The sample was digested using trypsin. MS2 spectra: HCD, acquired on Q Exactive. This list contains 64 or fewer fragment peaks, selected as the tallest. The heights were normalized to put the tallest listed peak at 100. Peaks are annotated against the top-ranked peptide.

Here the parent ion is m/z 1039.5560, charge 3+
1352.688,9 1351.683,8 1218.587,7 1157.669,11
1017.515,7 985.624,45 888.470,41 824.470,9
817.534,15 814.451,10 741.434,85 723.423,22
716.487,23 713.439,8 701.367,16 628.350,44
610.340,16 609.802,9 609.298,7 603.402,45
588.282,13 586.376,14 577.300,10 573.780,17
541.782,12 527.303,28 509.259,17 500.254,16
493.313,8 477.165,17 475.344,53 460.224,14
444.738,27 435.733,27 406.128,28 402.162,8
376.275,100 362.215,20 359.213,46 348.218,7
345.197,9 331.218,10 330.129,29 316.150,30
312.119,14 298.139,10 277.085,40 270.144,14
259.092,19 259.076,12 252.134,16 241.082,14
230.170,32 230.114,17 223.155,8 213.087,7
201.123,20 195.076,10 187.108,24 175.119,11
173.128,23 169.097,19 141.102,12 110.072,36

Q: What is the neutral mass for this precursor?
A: 3115.646 Da, which is the difference m/z − 1.00728 multiplied by 3.

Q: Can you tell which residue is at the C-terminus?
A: Lysine, K.

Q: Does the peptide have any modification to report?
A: Yes, record a TMT 6/10/11-plex tag on the N-terminus, oxidation on M6 and a TMT 6/10/11-plex tag on K25.

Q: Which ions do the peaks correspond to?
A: 376.275 = y1 +K(+229.16), 475.344 = y2 +V, 603.402 = y3 +Q, 716.487 = y4 +L, 817.534 = y5 +T, 985.624 = y7 +PA, 493.313 = y7(2+), 1157.669 = y9 +GD, 359.213 = b1 +(+229.16)-E, 527.303 = b3 +PA, 628.350 = b4 +T, 741.434 = b5 +I, 888.470 = b6 +M(+15.99), 1017.515 = b7 +E, 586.376 = y3-NH3, 610.340 = b4-H2O, 723.423 = b5-H2O, 824.470 = b6-CH4SO, 331.218 = a1, 713.439 = a5, 141.102 = internal PA-CO, 169.097 = internal PA, 173.128 = internal SI-CO, 187.108 = internal VS, 201.123 = internal SI, 213.087 = internal DP, 230.114 = internal TQ, 241.082 = internal EE-H2O, 252.134 = internal PAT-H2O, 259.076 = internal M(+15.99)E-H2O, 259.092 = internal EE, 270.144 = internal PAT, 277.085 = internal M(+15.99)E, 298.139 = internal SID-H2O, 312.119 = internal EEA-H2O, 316.150 = internal SID, 330.129 = internal EEA, 402.162 = internal TQGD, 406.128 = internal M(+15.99)EE, 477.165 = internal M(+15.99)EEA, 230.170 = cleaved tag

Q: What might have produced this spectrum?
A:
#1 (+229.16)-EPATIM(+15.99)EEAVSIDVTQGDPATLQVK(+229.16) (99%)

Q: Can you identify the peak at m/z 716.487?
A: m/z 716.487 is assigned as y4, that is, the last 4 residues (LQVK), charge 1+.

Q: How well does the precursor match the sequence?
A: From the calculated m/z, 1039.5528, an error of +3.1 ppm follows.

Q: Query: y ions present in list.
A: y1, y2, y3, y4, y5, y7 and y9.

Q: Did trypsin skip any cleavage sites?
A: The peptide contains none.